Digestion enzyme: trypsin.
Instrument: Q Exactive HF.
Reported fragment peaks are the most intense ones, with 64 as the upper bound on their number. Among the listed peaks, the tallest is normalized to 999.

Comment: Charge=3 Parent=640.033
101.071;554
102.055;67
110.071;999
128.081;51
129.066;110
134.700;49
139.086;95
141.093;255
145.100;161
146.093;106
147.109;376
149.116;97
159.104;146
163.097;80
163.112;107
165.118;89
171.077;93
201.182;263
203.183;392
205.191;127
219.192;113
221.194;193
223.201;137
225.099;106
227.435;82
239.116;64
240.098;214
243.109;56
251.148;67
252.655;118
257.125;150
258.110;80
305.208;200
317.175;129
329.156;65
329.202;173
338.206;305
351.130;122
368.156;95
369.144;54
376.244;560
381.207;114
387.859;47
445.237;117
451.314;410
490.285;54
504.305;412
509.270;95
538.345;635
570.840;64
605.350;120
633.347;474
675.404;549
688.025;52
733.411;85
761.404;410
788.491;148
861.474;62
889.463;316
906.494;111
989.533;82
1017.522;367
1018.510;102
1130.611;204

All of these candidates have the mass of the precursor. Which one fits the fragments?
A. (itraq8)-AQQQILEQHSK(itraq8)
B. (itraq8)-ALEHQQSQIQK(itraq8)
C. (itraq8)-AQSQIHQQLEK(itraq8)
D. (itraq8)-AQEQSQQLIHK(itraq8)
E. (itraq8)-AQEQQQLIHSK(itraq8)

Candidate E, (itraq8)-AQEQQQLIHSK(itraq8). b and y ions with a match: 6 for A, 2 for B, 3 for C, 5 for D and 12 for E.

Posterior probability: 99%
Peak labels: y1 (451.314); y2 (538.345); y3 (675.404); y3^2+ (338.206); y4 (788.491); b1 (376.244); b2 (504.305); b3 (633.347); b4 (761.404); b5 (889.463); b6 (1017.522); b7 (1130.611); y3-H2O^2+ (329.202); y7-NH3^2+ (570.840); a3 (605.350); a4 (733.411); a5 (861.474); int HS (225.099); int IH (251.148); imm. Q (101.071); imm. E (102.055); imm. H (110.071); cleaved tag (305.208)